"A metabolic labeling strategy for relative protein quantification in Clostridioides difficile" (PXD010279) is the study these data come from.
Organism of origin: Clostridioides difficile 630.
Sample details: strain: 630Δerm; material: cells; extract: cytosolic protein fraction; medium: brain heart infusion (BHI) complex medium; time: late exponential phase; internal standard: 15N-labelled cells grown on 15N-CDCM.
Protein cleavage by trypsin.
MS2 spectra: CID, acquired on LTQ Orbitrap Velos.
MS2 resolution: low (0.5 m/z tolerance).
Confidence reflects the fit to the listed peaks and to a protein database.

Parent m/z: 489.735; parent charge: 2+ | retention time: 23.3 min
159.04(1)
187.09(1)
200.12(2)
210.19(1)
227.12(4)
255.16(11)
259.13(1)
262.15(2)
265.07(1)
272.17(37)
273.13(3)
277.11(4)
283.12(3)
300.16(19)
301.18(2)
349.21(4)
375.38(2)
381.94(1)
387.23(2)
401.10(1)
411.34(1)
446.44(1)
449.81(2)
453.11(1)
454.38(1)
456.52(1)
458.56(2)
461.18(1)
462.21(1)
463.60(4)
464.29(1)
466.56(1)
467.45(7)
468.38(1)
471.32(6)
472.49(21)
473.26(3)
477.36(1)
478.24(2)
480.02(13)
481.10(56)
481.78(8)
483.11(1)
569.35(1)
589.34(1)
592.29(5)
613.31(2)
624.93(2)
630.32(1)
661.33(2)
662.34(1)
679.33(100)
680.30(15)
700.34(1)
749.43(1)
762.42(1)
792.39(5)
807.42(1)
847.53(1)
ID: WISNESSR
Match probability: 99%
Mods: none; Calculated mass: 977.4567 Da; Explained intensity: 65%; Cleavages seen: 6 of 7; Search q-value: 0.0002; Organism: Clostridioides difficile; Measured neutral mass: 977.455 Da; Residues the ladder does not order: S7-R8
Peak labels:
mz,ion
262.15,y2
349.21,y3
478.24,y4
592.29,y5
679.33,y6
792.39,y7
300.16,b2
387.23,b3
283.12,b2-NH3
272.17,a2
481.10,precursor-H2O^2+
680.30,y6 M+1